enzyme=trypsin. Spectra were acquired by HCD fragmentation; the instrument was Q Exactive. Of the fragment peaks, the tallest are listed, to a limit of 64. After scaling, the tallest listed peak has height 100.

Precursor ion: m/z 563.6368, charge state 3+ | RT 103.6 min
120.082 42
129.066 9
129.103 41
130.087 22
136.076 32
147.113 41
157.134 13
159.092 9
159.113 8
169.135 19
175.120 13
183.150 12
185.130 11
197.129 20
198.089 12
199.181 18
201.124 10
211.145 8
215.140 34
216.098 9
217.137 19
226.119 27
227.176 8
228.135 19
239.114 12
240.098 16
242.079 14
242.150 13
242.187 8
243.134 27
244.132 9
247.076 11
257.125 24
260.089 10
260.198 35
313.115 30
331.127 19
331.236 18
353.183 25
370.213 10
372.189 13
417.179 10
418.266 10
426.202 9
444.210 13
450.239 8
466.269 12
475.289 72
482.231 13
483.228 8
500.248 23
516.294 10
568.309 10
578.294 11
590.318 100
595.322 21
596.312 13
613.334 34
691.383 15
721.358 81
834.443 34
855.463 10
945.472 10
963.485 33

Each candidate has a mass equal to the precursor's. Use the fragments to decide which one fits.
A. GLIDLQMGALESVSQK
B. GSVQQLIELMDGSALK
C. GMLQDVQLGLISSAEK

B
Matched b and y ions by option: 1 for A, 14 for B and 1 for C.

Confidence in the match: 99%
Peak annotations:
mz,ion
147.113,y1
260.198,y2
331.236,y3
418.266,y4
475.289,y5
590.318,y6
721.358,y7
834.443,y8
963.485,y9
244.132,b3
372.189,b4
500.248,b5
613.334,b6
855.463,b8
129.103,y1-H2O
130.087,y1-NH3
242.187,y2-H2O
201.124,y4-NH3(2+)
945.472,y9-H2O
226.119,b3-H2O
596.312,b6-NH3
157.134,internal-AL-CO
185.130,internal-AL
198.089,internal-GSA-H2O
199.181,internal-LI-CO
215.140,internal-IE-CO
216.098,internal-GSA
227.176,internal-LI
228.135,internal-VQ
242.079,internal-DGS-H2O
242.150,internal-QL
243.134,internal-IE
247.076,internal-MD
257.125,internal-QQ
260.089,internal-DGS
331.127,internal-DGSA
417.179,internal-LMDG